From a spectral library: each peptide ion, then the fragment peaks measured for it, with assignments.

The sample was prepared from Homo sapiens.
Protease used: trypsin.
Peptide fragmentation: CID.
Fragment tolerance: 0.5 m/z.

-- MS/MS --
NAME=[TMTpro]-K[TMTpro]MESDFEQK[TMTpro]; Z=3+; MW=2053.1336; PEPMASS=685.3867
#mass | Relative intensity | Annotation
369.5 | 8 | 
451.4 | 21 | y1
452.3 | 3 | y1 iso1
499.4 | 10 | b3²⁺
542.9 | 5 | 
543.6 | 7 | 
547.5 | 4 | 
562.5 | 4 | y2-NH3
579.6 | 11 | y2
580.5 | 4 | y2 iso1
600.7 | 77 | b5²⁺
601.6 | 4 | 
620.4 | 3 | 
647.4 | 3 | 
649.7 | 4 | 
652.8 | 4 | 
653.4 | 6 | 
654.0 | 8 | 
658.8 | 4 | 
661.6 | 6 | 
662.5 | 5 | 
663.9 | 11 | 
664.8 | 64 | 
666.2 | 4 | 
667.5 | 4 | 
669.8 | 5 | 
673.8 | 9 | b6²⁺
674.7 | 5 | 
676.9 | 8 | 
679.9 | 11 | precursor-H2O³⁺
708.6 | 8 | y3
709.7 | 8 | 
715.1 | 4 | 
725.0 | 6 | 
738.9 | 24 | b7²⁺
739.8 | 4 | 
747.5 | 4 | 
780.6 | 3 | 
802.9 | 22 | b8²⁺
824.7 | 4 | 
855.7 | 22 | y4
856.6 | 9 | y4 iso1
876.5 | 3 | 
904.5 | 3 | 
912.0 | 9 | 
912.9 | 10 | 
913.7 | 11 | 
939.2 | 11 | 
941.3 | 17 | 
942.2 | 7 | 
947.5 | 69 | 
948.3 | 89 | 
949.5 | 85 | 
950.4 | 100 | 
951.3 | 39 | 
953.5 | 4 | 
961.5 | 4 | 
963.5 | 5 | 
964.2 | 3 | 
970.8 | 4 | y5
1200.1 | 4 | 
1210.0 | 6 | 
1213.9 | 4 | 
1215.0 | 6 | 
How sure: 0.99

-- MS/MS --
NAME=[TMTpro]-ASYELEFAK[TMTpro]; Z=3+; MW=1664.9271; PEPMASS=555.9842
#mass | Relative intensity | Annotation
243.2 | 2 | 
335.5 | 7 | y3²⁺
378.4 | 1 | 
388.4 | 3 | 
391.1 | 1 | 
400.0 | 2 | y4²⁺
435.0 | 15 | b5²⁺
450.5 | 1 | 
451.4 | 44 | y1
452.4 | 9 | y1 iso1
490.7 | 1 | 
498.6 | 1 | 
499.6 | 41 | b6²⁺
510.0 | 2 | 
521.4 | 1 | 
522.5 | 25 | y2
523.5 | 7 | y2 iso1
524.4 | 1 | 
534.8 | 3 | 
544.4 | 1 | 
547.3 | 1 | 
550.4 | 4 | precursor-H2O³⁺
572.9 | 24 | b7²⁺
573.5 | 21 | 
599.7 | 3 | b8-H2O²⁺
608.7 | 100 | b8²⁺
636.5 | 2 | 
651.5 | 1 | 
664.9 | 1 | 
669.6 | 11 | y3
670.5 | 4 | y3 iso1
755.5 | 7 | b4
756.6 | 3 | b4 iso1
798.6 | 1 | y4
868.6 | 3 | b5
869.7 | 2 | b5 iso1
997.8 | 9 | b6
998.8 | 5 | b6 iso1
How sure: 0.99

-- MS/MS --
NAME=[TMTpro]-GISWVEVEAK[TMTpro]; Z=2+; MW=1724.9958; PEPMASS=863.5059
#mass | Relative intensity | Annotation
451.5 | 10 | y1
475.4 | 10 | b2
508.8 | 7 | 
522.5 | 10 | y2
562.5 | 10 | b3
564.7 | 15 | 
565.6 | 8 | 
614.9 | 15 | 
645.4 | 8 | 
651.5 | 17 | y3
665.6 | 10 | 
722.3 | 14 | 
748.7 | 12 | b4
750.5 | 16 | y4
754.4 | 7 | 
790.2 | 7 | 
824.5 | 8 | 
828.4 | 9 | 
830.4 | 8 | 
831.6 | 17 | 
836.4 | 13 | 
842.0 | 24 | 
842.8 | 100 | 
843.6 | 9 | 
845.3 | 11 | 
847.7 | 14 | b5
848.5 | 9 | 
851.5 | 13 | 
852.1 | 17 | 
854.6 | 14 | precursor-H2O²⁺
879.7 | 7 | y5
890.0 | 11 | 
939.4 | 7 | 
944.1 | 15 | 
952.2 | 8 | 
976.8 | 13 | b6
978.8 | 9 | y6
984.6 | 22 | 
992.6 | 10 | 
1011.2 | 7 | 
1024.9 | 11 | 
1058.6 | 7 | 
1059.3 | 11 | 
1060.5 | 10 | 
1075.8 | 15 | b7
1083.1 | 26 | 
1105.0 | 7 | 
1164.9 | 9 | y7
1205.1 | 10 | 
1207.7 | 7 | 
1216.1 | 8 | 
1217.2 | 10 | 
1227.8 | 7 | 
1252.0 | 19 | y8
1301.7 | 12 | 
1302.5 | 9 | 
1565.2 | 9 | 
1566.2 | 21 | 
1567.0 | 7 | 
1568.0 | 7 | 
1569.1 | 7 | 
1570.2 | 13 | 
1571.2 | 19 | 
1572.1 | 15 | 
How sure: 0.99

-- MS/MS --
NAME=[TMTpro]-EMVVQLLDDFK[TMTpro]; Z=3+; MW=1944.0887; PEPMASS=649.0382
#mass | Relative intensity | Annotation
382.6 | 9 | b4²⁺
388.4 | 5 | 
446.6 | 13 | b5²⁺
451.4 | 74 | y1
452.4 | 18 | y1 iso1
457.3 | 4 | 
471.4 | 5 | y5²⁺
503.1 | 85 | b6²⁺
504.0 | 4 | 
527.9 | 5 | 
538.4 | 4 | 
559.7 | 100 | b7²⁺
560.5 | 4 | 
592.1 | 6 | y7²⁺
596.5 | 4 | 
597.5 | 6 | 
598.6 | 23 | y2
599.6 | 10 | y2 iso1
602.0 | 4 | 
616.7 | 5 | 
617.8 | 8 | 
619.7 | 4 | 
622.9 | 4 | 
627.6 | 5 | 
628.6 | 5 | 
631.4 | 24 | 
632.3 | 4 | 
634.5 | 4 | 
637.4 | 13 | 
638.0 | 7 | 
639.5 | 4 | 
640.6 | 5 | 
664.6 | 11 | b3
665.5 | 4 | 
674.6 | 32 | b9²⁺
675.4 | 8 | 
685.9 | 4 | 
686.5 | 5 | 
691.9 | 5 | 
713.6 | 15 | y3
714.5 | 4 | y3 iso1
733.8 | 7 | 
734.6 | 5 | 
743.1 | 5 | 
744.2 | 4 | 
747.1 | 4 | 
748.2 | 54 | b10²⁺
749.1 | 8 | 
752.2 | 5 | 
762.9 | 5 | 
763.6 | 9 | b4
764.7 | 5 | b4 iso1
810.6 | 7 | y4-H2O
828.6 | 20 | y4
829.6 | 9 | y4 iso1
835.0 | 5 | 
865.9 | 4 | 
866.8 | 5 | 
891.7 | 13 | b5
892.8 | 4 | b5 iso1
941.7 | 5 | y5
1004.8 | 7 | b6
1006.3 | 14 | 
1007.0 | 9 | 
How sure: 0.99

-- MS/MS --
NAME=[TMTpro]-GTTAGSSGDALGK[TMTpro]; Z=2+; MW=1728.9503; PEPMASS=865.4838
#mass | Relative intensity | Annotation
305.3 | 7 | 
362.3 | 5 | b1
451.4 | 11 | y1
463.4 | 11 | b2
508.5 | 44 | y2
564.4 | 15 | b3
617.6 | 7 | b4-H2O
621.6 | 18 | y3
635.5 | 23 | b4
676.6 | 6 | 
692.7 | 100 | y4
742.6 | 6 | 
749.8 | 8 | 
750.9 | 9 | 
773.5 | 6 | 
776.9 | 5 | 
779.6 | 17 | b6
807.7 | 9 | y5
815.4 | 11 | 
816.7 | 51 | 
824.2 | 5 | 
832.9 | 10 | 
833.7 | 41 | 
834.8 | 11 | 
835.5 | 7 | 
837.3 | 6 | 
838.4 | 14 | 
841.5 | 6 | 
844.1 | 38 | 
846.7 | 6 | y6-H2O
847.6 | 25 | y6-NH3
848.5 | 13 | y6-NH3 iso1
850.2 | 6 | 
856.6 | 27 | precursor-H2O²⁺
951.7 | 24 | y7
956.6 | 6 | 
987.6 | 5 | 
1020.8 | 6 | y8-H2O
1038.7 | 99 | y8
1039.7 | 8 | y8 iso1
1095.9 | 30 | y9
1109.7 | 33 | b10
1166.9 | 14 | y10
1217.8 | 6 | 
1222.9 | 45 | b11
1224.0 | 7 | b11 iso1
1267.9 | 10 | y11
1280.0 | 17 | 
1369.1 | 6 | y12
1386.1 | 15 | 
1426.1 | 11 | 
1498.1 | 8 | 
1501.1 | 17 | 
1551.3 | 7 | 
1552.0 | 6 | 
1558.2 | 8 | 
1569.2 | 33 | 
1570.2 | 51 | 
1571.2 | 25 | 
1572.1 | 11 | 
1573.2 | 28 | 
1574.2 | 34 | 
1575.2 | 40 | 
1576.1 | 30 | 
How sure: 0.99

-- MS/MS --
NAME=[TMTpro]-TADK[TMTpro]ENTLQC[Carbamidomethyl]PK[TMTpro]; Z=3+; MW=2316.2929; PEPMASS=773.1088
#mass | Relative intensity | Annotation
406.4 | 4 | b1
451.4 | 14 | y1
548.5 | 71 | y2
549.5 | 21 | y2 iso1
577.6 | 18 | b5²⁺
592.5 | 25 | b3
593.5 | 7 | b3 iso1
634.7 | 17 | b6²⁺
663.2 | 6 | 
671.1 | 5 | 
672.0 | 5 | 
676.3 | 12 | 
685.2 | 32 | b7²⁺
708.5 | 29 | y3
709.5 | 10 | y3 iso1
719.7 | 6 | 
727.8 | 12 | 
732.8 | 20 | b8-H2O²⁺
741.7 | 69 | b8²⁺
742.7 | 13 | 
746.1 | 4 | 
750.7 | 10 | 
752.1 | 26 | 
752.9 | 8 | 
757.6 | 11 | 
758.7 | 9 | 
761.8 | 9 | 
791.8 | 5 | 
796.7 | 8 | b9-H2O²⁺
797.6 | 6 | 
805.8 | 69 | b9²⁺
806.7 | 12 | 
818.5 | 14 | y4-H2O
819.6 | 14 | 
820.5 | 6 | 
836.6 | 16 | y4
837.6 | 9 | y4 iso1
839.9 | 12 | 
840.7 | 16 | 
863.6 | 19 | y9²⁺
864.2 | 33 | 
871.8 | 15 | 
872.6 | 4 | 
877.6 | 5 | 
885.9 | 58 | b10²⁺
886.7 | 12 | 
949.7 | 11 | y5
950.7 | 5 | y5 iso1
957.1 | 9 | 
1007.7 | 10 | b4-NH3
1043.5 | 12 | 
1044.6 | 11 | 
1045.4 | 13 | 
1050.7 | 7 | y6
1070.6 | 16 | 
1071.5 | 13 | 
1072.5 | 15 | 
1073.4 | 18 | 
1079.1 | 59 | 
1079.9 | 84 | 
1081.0 | 78 | 
1082.0 | 100 | 
1082.8 | 24 | 
1093.9 | 4 | 
How sure: 0.99